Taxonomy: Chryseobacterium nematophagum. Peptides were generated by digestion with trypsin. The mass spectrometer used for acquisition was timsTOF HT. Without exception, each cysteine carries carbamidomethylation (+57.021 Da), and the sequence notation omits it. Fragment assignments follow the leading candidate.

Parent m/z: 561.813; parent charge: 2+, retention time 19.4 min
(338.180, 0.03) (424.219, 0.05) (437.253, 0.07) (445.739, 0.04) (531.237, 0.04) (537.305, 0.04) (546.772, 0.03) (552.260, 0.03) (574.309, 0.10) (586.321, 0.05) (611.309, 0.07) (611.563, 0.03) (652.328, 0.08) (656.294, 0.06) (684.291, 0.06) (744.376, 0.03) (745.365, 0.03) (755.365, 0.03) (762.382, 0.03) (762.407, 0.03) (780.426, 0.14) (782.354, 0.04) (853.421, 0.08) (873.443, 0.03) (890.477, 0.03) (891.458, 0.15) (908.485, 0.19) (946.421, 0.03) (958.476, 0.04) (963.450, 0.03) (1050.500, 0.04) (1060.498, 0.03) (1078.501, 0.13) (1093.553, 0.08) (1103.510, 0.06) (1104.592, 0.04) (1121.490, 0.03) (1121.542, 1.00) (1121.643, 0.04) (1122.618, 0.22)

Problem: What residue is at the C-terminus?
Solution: Lysine (K).

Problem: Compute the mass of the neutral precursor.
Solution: 1121.611 Da = 2 × (m/z − 1.00728).

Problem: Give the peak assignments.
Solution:
  424.219 y3
  445.739 y7-H2O++
  537.305 y4
  586.321 b5
  652.328 y5
  780.426 y6
  890.477 y7-H2O
  891.458 y7-NH3
  908.485 y7
  1122.618 precursor

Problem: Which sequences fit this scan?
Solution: TIQKDIYNK
Probability: 0.99

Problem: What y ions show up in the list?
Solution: y3, y4, y5, y6 and y7.

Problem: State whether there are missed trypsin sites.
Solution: n = 1; after K4.

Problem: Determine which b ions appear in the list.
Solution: b5.